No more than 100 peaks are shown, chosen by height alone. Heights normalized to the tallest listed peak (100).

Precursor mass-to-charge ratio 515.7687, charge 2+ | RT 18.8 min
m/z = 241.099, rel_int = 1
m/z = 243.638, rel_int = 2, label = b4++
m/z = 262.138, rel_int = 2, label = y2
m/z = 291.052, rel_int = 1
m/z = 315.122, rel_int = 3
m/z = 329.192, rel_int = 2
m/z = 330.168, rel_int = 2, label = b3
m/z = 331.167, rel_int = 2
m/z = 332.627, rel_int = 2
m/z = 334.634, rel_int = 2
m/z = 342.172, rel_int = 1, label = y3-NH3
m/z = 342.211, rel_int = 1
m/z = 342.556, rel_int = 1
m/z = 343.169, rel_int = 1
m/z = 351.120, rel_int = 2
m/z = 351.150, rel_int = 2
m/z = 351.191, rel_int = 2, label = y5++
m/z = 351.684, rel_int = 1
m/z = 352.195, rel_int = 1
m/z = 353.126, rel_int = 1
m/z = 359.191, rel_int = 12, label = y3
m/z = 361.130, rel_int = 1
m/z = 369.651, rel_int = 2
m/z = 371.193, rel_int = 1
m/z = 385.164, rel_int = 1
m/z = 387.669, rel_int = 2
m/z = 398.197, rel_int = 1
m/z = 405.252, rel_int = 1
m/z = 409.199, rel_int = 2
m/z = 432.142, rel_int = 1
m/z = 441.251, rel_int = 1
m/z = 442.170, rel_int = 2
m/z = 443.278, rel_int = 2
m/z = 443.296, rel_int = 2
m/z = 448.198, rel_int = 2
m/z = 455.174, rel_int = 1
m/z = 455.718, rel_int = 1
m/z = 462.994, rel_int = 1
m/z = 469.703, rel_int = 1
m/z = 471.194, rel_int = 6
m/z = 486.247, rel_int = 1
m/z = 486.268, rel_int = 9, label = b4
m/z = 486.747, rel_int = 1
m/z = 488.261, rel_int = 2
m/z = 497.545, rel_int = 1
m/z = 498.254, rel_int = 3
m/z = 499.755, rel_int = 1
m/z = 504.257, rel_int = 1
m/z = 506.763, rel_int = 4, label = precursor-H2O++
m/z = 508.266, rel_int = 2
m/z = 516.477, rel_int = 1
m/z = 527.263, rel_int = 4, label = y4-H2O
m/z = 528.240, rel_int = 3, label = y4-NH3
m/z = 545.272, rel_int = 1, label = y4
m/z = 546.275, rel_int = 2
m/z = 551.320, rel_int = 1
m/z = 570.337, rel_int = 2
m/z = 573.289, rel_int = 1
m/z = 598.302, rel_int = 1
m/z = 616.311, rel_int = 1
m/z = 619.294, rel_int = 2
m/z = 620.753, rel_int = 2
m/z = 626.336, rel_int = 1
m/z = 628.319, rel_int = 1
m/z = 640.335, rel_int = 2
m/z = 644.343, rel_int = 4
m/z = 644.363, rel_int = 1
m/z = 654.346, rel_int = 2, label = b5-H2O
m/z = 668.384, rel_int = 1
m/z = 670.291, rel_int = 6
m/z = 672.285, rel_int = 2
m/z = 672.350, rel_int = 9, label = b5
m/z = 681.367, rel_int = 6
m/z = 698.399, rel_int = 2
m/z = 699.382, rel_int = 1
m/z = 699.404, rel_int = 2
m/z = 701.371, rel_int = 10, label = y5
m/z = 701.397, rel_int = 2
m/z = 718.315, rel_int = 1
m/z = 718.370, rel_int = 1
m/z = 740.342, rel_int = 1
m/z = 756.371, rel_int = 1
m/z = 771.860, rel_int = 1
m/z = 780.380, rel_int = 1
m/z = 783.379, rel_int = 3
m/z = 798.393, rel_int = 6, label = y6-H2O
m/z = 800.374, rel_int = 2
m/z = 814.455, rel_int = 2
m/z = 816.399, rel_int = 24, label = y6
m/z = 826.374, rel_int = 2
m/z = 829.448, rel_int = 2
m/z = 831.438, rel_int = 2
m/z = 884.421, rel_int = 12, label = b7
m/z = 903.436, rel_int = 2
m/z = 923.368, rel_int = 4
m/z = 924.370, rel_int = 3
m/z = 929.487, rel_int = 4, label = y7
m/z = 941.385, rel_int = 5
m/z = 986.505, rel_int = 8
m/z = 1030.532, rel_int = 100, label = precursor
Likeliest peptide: TLDRWPDK (99%)
Molecular formula: C46H71N13O14
Calculated mass: 1029.5243 Da
Mass error: -1.5 ppm
Bonds covered: 7 of 7
Precursor neutral mass: 1029.523 Da

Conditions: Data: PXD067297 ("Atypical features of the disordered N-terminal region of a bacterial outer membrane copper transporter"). The sample was prepared from Caulobacter vibrioides NA1000. Recorded for this sample: strain: NA1000; medium: PYE. The enzyme used for digestion was trypsin. Which instrument? timsTOF Pro.